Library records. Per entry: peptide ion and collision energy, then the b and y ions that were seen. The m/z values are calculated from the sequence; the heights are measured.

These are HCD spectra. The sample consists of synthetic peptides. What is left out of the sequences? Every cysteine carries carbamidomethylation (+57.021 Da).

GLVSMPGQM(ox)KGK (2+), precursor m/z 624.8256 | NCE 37
1. 147.1128 = 9 [y1]
2. 171.1128 = 52 [b2]
3. 204.1343 = 10 [y2]
4. 270.1812 = 22 [b3]
5. 332.2292 = 12 [y3]
6. 332.6760 = 1 [y6++]
7. 357.2133 = 18 [b4]
8. 381.2024 = 39 [y7++]
9. 446.7226 = 4 [y8++]
10. 479.2646 = 9 [y4]
11. 488.2537 = 1 [b5]
12. 490.2386 = 2 [y9++]
13. 539.7728 = 2 [y10++]
14. 607.3232 = 3 [y5]
15. 664.3447 = 11 [y6]
16. 761.3975 = 100 [y7]
17. 892.4379 = 9 [y8]
18. 979.4700 = 17 [y9]
19. 1078.5383 = 3 [y10]

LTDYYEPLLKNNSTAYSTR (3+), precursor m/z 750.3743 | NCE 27
1. 175.1190 = 2 [y1]
2. 215.1390 = 31 [b2]
3. 330.1660 = 23 [b3]
4. 363.1987 = 3 [y3]
5. 493.2293 = 7 [b4]
6. 526.2620 = 6 [y4]
7. 571.2834 = 11 [y10++]
8. 597.2991 = 9 [y5]
9. 627.8255 = 7 [y11++]
10. 656.2926 = 5 [b5]
11. 684.3675 = 2 [y12++]
12. 698.3468 = 9 [y6]
13. 732.8939 = 100 [y13++]
14. 776.3881 = 2 [b13++]
15. 785.3788 = 10 [y7]
16. 797.4152 = 35 [y14++]
17. 878.9468 = 53 [y15++]
18. 882.3880 = 1 [b7]
19. 899.4218 = 5 [y8]
20. 960.4785 = 33 [y16++]
21. 995.4720 = 2 [b8]
22. 1013.4647 = 17 [y9]
23. 1017.9920 = 93 [y17++]
24. 1068.5159 = 36 [y18++]
25. 1108.5562 = 2 [b9]
26. 1141.5596 = 9 [y10]
27. 1254.6437 = 3 [y11]
28. 1367.7278 = 1 [y12]
29. 1464.7805 = 6 [y13]

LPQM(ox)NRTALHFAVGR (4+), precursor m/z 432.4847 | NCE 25
1. 175.1190 = 1 [y1]
2. 211.1441 = 3 [b2]
3. 232.1404 = 2 [y2]
4. 275.1608 = 3 [y5++]
5. 331.2088 = 7 [y3]
6. 339.2027 = 1 [b3]
7. 343.6903 = 6 [y6++]
8. 393.5415 = 2 [b10+++]
9. 400.2323 = 1 [y7++]
10. 402.2459 = 14 [y4]
11. 414.5669 = 1 [y11+++]
12. 435.7509 = 1 [y8++]
13. 442.5643 = 1 [b11+++]
14. 463.5787 = 3 [y12+++]
15. 464.7371 = 4 [b8++]
16. 486.2747 = 1 [y9++]
17. 506.2649 = 19 [y13+++]
18. 521.2791 = 2 [b9++]
19. 538.6158 = 100 [y14+++]
20. 589.8086 = 3 [b10++]
21. 621.3467 = 1 [y11++]
22. 686.3733 = 2 [y6]
23. 694.8644 = 3 [y12++]
24. 758.8937 = 2 [y13++]
25. 799.4573 = 1 [y7]
26. 928.4669 = 3 [b8]
27. 1041.5510 = 1 [b9]

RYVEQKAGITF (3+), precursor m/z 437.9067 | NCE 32
1. 166.0863 = 100 [y1]
2. 267.1339 = 17 [y2]
3. 274.6450 = 1 [b4++]
4. 320.1717 = 9 [b2]
5. 402.7218 = 3 [b6++]
6. 419.2401 = 19 [b3]
7. 438.2403 = 24 [b7++]
8. 466.7511 = 20 [b8++]
9. 508.2766 = 7 [y5]
10. 523.2931 = 7 [b9++]
11. 548.2827 = 33 [b4]
12. 578.3058 = 2 [y10++]
13. 636.3715 = 3 [y6]
14. 676.3413 = 36 [b5]
15. 804.4363 = 11 [b6]
16. 875.4734 = 3 [b7]
17. 932.4948 = 4 [b8]

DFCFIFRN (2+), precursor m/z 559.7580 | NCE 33
1. 133.0608 = 7 [y1]
2. 263.1026 = 24 [b2]
3. 289.1619 = 23 [y2]
4. 423.1333 = 31 [b3]
5. 436.2303 = 70 [y3]
6. 549.3143 = 84 [y4]
7. 570.2017 = 2 [b4]
8. 696.3828 = 100 [y5]
9. 856.4134 = 80 [y6]
10. 986.4553 = 2 [b7]

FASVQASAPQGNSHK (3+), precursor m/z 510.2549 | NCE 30
1. 147.1128 = 5 [y1]
2. 219.1128 = 39 [b2]
3. 284.1717 = 4 [y2]
4. 306.1448 = 13 [b3]
5. 335.6670 = 1 [y6++]
6. 371.2037 = 4 [y3]
7. 384.1934 = 87 [y7++]
8. 405.2133 = 2 [b4]
9. 419.7119 = 7 [y8++]
10. 463.2279 = 4 [y9++]
11. 485.2467 = 4 [y4]
12. 498.7465 = 12 [y10++]
13. 533.2719 = 5 [b5]
14. 542.2681 = 28 [y5]
15. 562.7758 = 14 [y11++]
16. 604.3090 = 4 [b6]
17. 612.3100 = 7 [y12++]
18. 655.8260 = 18 [y13++]
19. 670.3267 = 11 [y6]
20. 691.3409 = 13 [b7]
21. 691.3445 = 13 [y14++]
22. 762.3781 = 1 [b8]
23. 767.3795 = 100 [y7]
24. 838.4166 = 17 [y8]
25. 925.4486 = 28 [y9]
26. 996.4857 = 25 [y10]
27. 1124.5443 = 4 [y11]

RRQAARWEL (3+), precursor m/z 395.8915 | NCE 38
1. 132.1019 = 100 [y1]
2. 157.1084 = 76 [b2++]
3. 221.1377 = 19 [b3++]
4. 256.6562 = 16 [b4++]
5. 292.1748 = 29 [b5++]
6. 313.2095 = 54 [b2]
7. 370.2253 = 33 [b6++]
8. 583.3423 = 42 [b5]
9. 603.3250 = 17 [y4]
10. 674.3621 = 28 [y5]
11. 745.3992 = 31 [y6]
12. 873.4577 = 20 [y7]

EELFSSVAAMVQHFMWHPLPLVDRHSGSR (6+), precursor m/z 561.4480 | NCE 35
1. 175.1190 = 4 [y1]
2. 259.0925 = 9 [b2]
3. 350.1859 = 8 [y6++]
4. 372.1765 = 7 [b3]
5. 375.2037 = 6 [y10+++]
6. 445.2494 = 3 [y12+++]
7. 457.2336 = 2 [y8++]
8. 490.9357 = 6 [y13+++]
9. 513.7756 = 2 [y9++]
10. 519.2449 = 5 [b4]
11. 543.2634 = 4 [y5]
12. 562.3020 = 100 [y10++]
13. 596.6423 = 2 [y15+++]
14. 606.2770 = 3 [b5]
15. 618.8440 = 9 [y11++]
16. 645.6650 = 8 [y16+++]
17. 667.3704 = 75 [y12++]
18. 691.3514 = 20 [y17+++]
19. 699.3645 = 3 [y6]
20. 735.8998 = 14 [y13++]
21. 767.0604 = 9 [y19+++]
22. 810.7405 = 9 [y20+++]
23. 828.9395 = 6 [y14++]
24. 894.4597 = 11 [y15++]
25. 967.9940 = 8 [y16++]
26. 1036.5234 = 4 [y17++]

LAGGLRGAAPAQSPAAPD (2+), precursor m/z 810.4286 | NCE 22
1. 185.1284 = 1 [b2]
2. 231.0975 = 100 [y2]
3. 299.1714 = 1 [b4]
4. 302.1347 = 11 [y3]
5. 412.2554 = 1 [b5]
6. 470.2245 = 24 [y5]
7. 532.3040 = 2 [b12++]
8. 557.2566 = 10 [y6]
9. 568.3566 = 2 [b6]
10. 575.8200 = 13 [b13++]
11. 624.3464 = 5 [b14++]
12. 659.8649 = 39 [b15++]
13. 685.3151 = 1 [y7]
14. 689.8573 = 1 [y15++]
15. 695.3835 = 88 [b16++]
16. 696.4152 = 6 [b8]
17. 718.3680 = 1 [y16++]
18. 743.9099 = 2 [b17++]
19. 767.4523 = 28 [b9]
20. 853.4050 = 16 [y9]
21. 864.5050 = 1 [b10]
22. 924.4421 = 2 [y10]
23. 935.5421 = 4 [b11]
24. 1052.5007 = 1 [y12]
25. 1063.6007 = 14 [b12]
26. 1150.6327 = 26 [b13]
27. 1208.6018 = 1 [y13]
28. 1318.7227 = 6 [b15]
29. 1389.7598 = 46 [b16]

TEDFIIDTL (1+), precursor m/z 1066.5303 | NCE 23
1. 231.0975 = 2 [b2]
2. 233.1496 = 3 [y2]
3. 346.1245 = 9 [b3]
4. 348.1765 = 2 [y3]
5. 461.2606 = 7 [y4]
6. 493.1929 = 51 [b4]
7. 574.3447 = 9 [y5]
8. 606.2770 = 100 [b5]
9. 719.3610 = 59 [b6]
10. 721.4131 = 3 [y6]
11. 834.3880 = 33 [b7]
12. 836.4400 = 3 [y7]
13. 935.4357 = 50 [b8]

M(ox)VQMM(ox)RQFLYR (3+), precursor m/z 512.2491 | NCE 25
1. 175.1190 = 2 [y1]
2. 247.1111 = 11 [b2]
3. 299.6710 = 1 [y4++]
4. 338.1823 = 3 [y2]
5. 363.7003 = 1 [y5++]
6. 375.1697 = 6 [b3]
7. 405.1770 = 1 [b6++]
8. 441.7509 = 5 [y6++]
9. 451.2664 = 6 [y3]
10. 469.2063 = 2 [b7++]
11. 506.2101 = 1 [b4]
12. 515.2686 = 11 [y7++]
13. 542.7405 = 1 [b8++]
14. 580.7888 = 32 [y8++]
15. 598.3348 = 4 [y4]
16. 644.8181 = 100 [y9++]
17. 653.2455 = 1 [b5]
18. 694.3523 = 16 [y10++]
19. 726.3933 = 1 [y5]
20. 882.4944 = 1 [y6]